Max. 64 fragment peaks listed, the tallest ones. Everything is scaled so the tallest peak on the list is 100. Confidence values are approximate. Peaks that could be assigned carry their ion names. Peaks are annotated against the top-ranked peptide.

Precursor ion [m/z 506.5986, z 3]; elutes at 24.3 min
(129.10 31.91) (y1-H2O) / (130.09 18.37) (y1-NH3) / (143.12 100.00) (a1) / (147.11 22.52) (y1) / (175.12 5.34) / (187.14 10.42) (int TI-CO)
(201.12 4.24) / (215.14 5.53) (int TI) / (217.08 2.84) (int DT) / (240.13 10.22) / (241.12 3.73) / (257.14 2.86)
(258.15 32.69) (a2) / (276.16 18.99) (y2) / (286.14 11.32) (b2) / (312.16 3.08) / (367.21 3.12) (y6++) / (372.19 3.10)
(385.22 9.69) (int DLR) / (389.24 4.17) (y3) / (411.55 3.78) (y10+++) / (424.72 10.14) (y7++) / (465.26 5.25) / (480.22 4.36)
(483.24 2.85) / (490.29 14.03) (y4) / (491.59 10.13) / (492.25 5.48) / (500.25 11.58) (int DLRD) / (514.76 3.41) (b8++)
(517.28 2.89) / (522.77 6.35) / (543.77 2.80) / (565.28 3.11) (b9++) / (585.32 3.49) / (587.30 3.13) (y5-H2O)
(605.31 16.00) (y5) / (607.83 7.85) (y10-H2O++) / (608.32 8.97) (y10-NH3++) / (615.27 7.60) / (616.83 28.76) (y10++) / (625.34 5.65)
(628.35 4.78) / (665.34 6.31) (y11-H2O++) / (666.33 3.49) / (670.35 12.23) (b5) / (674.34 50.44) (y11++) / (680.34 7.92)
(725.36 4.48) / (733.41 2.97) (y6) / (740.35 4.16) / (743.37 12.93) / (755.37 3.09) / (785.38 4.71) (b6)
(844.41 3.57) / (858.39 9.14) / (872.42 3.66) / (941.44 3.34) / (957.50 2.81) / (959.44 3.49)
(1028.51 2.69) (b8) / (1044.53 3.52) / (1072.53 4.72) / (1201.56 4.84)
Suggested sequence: [Carbamidomethyl]-LDLRDDKDTIEK
Estimated confidence: strong, 90%
PTMs: carbamidomethylation on the N-terminus; Molecular formula: C63H108N18O25; Share of listed intensity explained: 73%; Measured neutral mass: 1516.774 Da; Residues whose order the peaks leave open: L3-D5

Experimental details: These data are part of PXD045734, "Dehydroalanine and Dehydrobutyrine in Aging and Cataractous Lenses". The biological material was derived from Homo sapiens. Recorded for this sample: material: lens fiber cells; extract: urea-insoluble fraction. Digestion was done with trypsin. The fragmentation method was HCD, and the measurements were made on Q Exactive.